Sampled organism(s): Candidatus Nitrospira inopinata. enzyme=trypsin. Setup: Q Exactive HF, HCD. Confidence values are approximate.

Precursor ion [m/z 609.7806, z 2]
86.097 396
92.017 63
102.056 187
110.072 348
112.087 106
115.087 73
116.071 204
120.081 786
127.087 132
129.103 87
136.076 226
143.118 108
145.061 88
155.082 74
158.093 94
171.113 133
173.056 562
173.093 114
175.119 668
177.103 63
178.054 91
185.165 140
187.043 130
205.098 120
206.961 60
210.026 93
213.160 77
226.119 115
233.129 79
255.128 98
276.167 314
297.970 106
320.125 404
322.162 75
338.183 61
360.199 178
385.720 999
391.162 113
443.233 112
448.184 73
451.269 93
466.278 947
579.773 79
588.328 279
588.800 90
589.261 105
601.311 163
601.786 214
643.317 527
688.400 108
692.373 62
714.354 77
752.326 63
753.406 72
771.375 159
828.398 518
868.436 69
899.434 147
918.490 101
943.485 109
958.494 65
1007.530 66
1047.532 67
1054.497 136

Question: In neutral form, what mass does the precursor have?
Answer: 1217.547 Da, found by subtracting 1.00728 from the m/z and multiplying the difference by 2.

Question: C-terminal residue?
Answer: That is arginine (R).

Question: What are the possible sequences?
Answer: [Carbamyl]-EFAGGAPADNAR (0.90)

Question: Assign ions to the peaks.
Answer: 120.081 = immonium F, 175.119 = y1, 173.056 = b1, 643.317 = y6, 828.398 = y9, 320.125 = b2, 102.056 = immonium E, 360.199 = y3, 771.375 = y8, 899.434 = y10, 226.119 = internal GAP, 391.162 = b3, 112.087 = immonium R-NH3, 158.093 = y1-NH3, 145.061 = a1, 714.354 = y7, 322.162 = y6^2, 448.184 = b4

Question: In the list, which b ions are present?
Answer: b1, b2, b3 and b4.

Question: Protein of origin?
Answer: Anthranilate phosphoribosyltransferase (trpD, A0A0S4KV69), residues 262 to 273.

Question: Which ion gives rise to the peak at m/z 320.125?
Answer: m/z 320.125: b2, the first 2 residues (EF), charge 1+.

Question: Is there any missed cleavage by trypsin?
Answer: Missed sites: 0.